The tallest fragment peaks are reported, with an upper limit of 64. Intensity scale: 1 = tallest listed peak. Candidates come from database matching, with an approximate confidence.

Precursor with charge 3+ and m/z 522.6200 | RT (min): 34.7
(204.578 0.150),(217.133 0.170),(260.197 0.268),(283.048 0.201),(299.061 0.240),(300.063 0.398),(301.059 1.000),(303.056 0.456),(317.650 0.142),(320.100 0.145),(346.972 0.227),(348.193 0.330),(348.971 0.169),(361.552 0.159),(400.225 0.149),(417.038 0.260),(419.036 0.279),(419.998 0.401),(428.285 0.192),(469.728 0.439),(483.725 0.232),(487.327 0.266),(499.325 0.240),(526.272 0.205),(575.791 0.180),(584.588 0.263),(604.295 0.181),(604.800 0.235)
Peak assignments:
* 260.197 = y2
* 348.193 = b2
* 483.725 = b7²⁺
* 487.327 = y5
* 575.791 = b9²⁺
* 604.295 = b10²⁺
* 604.800 = b10²⁺ 13C
Proposed peptide: FK[Lactyl]THNEHLAGVLK
Reliability: highly likely
Mods: lactylation on K2; Formula: C71H112N20O20; Calculated mass: 1564.8362 Da; Precursor mass error: +1.3 ppm; Matched intensity: 22%; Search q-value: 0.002; Source protein: Transcription initiation factor IIE subunit beta (GTF2E2, P29084); Taxon: Homo sapiens

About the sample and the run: Sample from Homo sapiens. HepG2 cell lysates were digested in solution with trypsin. Peptides were enriched with pan anti-Kla or pan anti-Kac antibody beads in NETN buffer, eluted with 0.1% TFA, and analysed label-free on a Q Exactive HF. Experimental condition: strain: HepG2; material: cells; health: hepatoblastoma; genotype: SIRT1 knockout; extract: lysine lactylation peptide enrichment (pan anti-Kla). Digested with trypsin. Acquired on Q Exactive HF with HCD.